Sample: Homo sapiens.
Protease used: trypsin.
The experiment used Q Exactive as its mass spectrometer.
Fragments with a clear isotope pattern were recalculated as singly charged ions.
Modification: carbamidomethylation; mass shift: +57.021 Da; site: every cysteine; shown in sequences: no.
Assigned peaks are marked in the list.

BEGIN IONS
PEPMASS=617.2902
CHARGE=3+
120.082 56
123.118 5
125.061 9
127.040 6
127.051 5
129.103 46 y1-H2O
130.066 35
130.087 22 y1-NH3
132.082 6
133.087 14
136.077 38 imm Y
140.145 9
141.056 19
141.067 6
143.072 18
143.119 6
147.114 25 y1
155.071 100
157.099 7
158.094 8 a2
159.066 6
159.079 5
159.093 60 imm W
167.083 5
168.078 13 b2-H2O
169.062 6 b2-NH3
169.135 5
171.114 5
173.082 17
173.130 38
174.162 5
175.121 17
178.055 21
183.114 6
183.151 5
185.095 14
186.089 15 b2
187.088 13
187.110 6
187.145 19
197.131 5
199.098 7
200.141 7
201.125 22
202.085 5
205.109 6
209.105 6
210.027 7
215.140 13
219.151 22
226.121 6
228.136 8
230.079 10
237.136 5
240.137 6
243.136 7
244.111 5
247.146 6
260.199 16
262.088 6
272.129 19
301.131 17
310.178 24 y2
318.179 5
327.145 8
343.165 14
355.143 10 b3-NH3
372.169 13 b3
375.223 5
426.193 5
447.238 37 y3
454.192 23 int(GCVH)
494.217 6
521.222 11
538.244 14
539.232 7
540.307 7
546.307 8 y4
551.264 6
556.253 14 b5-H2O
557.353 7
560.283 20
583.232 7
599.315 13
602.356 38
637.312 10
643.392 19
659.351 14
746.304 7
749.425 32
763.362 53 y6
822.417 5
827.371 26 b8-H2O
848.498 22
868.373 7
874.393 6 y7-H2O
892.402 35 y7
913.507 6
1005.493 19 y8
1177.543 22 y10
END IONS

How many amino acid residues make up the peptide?
Length: 16 residues.

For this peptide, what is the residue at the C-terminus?
Lysine (K).

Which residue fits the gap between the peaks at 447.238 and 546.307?
Peak-to-peak difference 99.069; matches valine (V), residue mass 99.068.

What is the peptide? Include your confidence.
  QGWTTVGDLEGCVHYK (prob. 99%)

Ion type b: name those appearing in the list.
b2 and b3.

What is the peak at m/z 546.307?
For m/z 546.307, the assignment is y4: the last 4 residues (VHYK), charge 1+.

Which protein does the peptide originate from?
Mitogen-activated protein kinase kinase kinase kinase 4 (MAP4K4, O95819), residues 1012 to 1027.